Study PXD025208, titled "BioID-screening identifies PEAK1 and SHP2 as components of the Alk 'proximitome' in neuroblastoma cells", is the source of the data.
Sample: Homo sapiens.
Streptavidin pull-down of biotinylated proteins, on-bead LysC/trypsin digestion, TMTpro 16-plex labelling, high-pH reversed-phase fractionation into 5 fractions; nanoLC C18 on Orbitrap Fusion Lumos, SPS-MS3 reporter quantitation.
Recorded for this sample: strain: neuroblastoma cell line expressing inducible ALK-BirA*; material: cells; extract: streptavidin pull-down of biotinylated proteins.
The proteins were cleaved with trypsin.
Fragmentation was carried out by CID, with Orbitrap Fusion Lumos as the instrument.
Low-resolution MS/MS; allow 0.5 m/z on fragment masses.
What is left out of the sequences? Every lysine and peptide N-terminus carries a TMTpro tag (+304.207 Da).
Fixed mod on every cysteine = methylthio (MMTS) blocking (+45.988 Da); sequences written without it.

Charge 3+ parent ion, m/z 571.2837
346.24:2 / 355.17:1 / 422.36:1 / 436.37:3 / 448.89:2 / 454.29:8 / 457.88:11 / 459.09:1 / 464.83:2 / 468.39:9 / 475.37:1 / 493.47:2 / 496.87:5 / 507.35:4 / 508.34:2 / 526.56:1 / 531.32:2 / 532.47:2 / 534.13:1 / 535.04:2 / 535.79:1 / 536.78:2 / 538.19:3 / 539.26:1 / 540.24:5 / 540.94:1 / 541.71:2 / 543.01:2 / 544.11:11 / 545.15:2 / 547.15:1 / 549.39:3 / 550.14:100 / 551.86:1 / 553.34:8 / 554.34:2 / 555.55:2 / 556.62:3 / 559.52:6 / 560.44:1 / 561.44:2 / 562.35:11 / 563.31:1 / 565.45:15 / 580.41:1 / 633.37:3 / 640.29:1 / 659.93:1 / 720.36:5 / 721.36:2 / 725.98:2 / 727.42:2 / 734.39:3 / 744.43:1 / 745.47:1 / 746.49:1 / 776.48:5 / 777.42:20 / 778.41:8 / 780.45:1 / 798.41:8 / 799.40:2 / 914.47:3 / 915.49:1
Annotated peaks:
  562.35 y5
  633.37 y6
  720.36 y7
  777.42 y8
  914.47 y9
  457.88 y9++
  536.78 y11++
  798.41 b5
  468.39 b6++
  496.87 b7++
  540.24 b8++
  448.89 y9-H2O++
  531.32 b8-H2O++
  565.45 p-H2O+++
  563.31 y5 isotope
  721.36 y7 isotope
  778.41 y8 isotope
  799.40 b5 isotope
  915.49 y9 isotope
Proposed peptide: SM[+15.9949]TSAHGSASVNSR
Estimated probability: 0.99
Runners-up: n/a
Formula: C61[13C]7H115N21[15N]2O26S | Calculated monoisotopic mass: 1710.8280 Da | Precursor mass error: +0.7 ppm | Backbone bonds with an ion: 6 of 13 | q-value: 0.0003 | Source protein: Centrosomal protein of 170 kDa (CEP170, Q5SW79) | Observed mass: 1710.829 Da